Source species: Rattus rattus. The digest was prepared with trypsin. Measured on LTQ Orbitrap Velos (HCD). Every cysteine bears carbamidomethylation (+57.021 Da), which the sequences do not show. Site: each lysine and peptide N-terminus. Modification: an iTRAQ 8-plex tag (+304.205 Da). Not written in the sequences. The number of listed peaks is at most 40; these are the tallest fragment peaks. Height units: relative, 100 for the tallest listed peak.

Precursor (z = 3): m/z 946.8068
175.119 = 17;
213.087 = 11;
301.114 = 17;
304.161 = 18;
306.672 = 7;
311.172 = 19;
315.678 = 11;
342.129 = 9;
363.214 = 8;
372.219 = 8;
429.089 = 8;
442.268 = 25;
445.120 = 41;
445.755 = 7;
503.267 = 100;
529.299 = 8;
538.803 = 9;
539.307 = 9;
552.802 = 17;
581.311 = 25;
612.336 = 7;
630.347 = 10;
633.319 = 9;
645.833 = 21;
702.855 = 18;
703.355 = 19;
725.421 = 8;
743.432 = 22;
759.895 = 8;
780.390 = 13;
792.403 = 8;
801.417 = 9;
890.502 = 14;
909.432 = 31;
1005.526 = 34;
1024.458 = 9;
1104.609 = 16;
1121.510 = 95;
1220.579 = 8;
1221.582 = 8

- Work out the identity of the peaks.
  175.119 (y_1 +R) | 304.161 (y_2 +E) | 633.319 (y_5 +TVE) | 780.390 (y_6 +F) | 909.432 (y_7 +E) | 1024.458 (y_8 +D) | 1121.510 (y_9 +P) | 1220.579 (y_10 +V) | 442.268 (b_1 +H) | 529.299 (b_2 +S) | 630.347 (b_3 +T) | 315.678 (b_3^2+) | 743.432 (b_4 +I) | 372.219 (b_4^2+) | 890.502 (b_5 +F) | 445.755 (b_5^2+) | 1005.526 (b_6 +D) | 503.267 (b_6^2+) | 1104.609 (b_7 +V) | 552.802 (b_7^2+) | 581.311 (b_8^2+ +G) | 645.833 (b_9^2+ +E) | 702.855 (b_10^2+ +N) | 612.336 (b_3-H2O) | 306.672 (b_3-H2O^2+) | 725.421 (b_4-H2O) | 363.214 (b_4-H2O^2+) | 801.417 (b_12-NH3^2+) | 213.087 (internal-PD) | 301.114 (internal-GEN) | 342.129 (internal-PDE) | 703.355 (b_10^2+ iso1) | 1221.582 (y_10 iso1)

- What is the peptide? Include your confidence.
  1. HSTIFDVGENLTVPDEFTVEER (99%)

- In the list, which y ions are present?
  y1, y2, y5, y6, y7, y8, y9 and y10.

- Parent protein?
  Mitochondrial adenyl nucleotide antiporter SLC25A25 (Slc25a25, Q8K3P6, Rattus norvegicus), residues 160 to 181.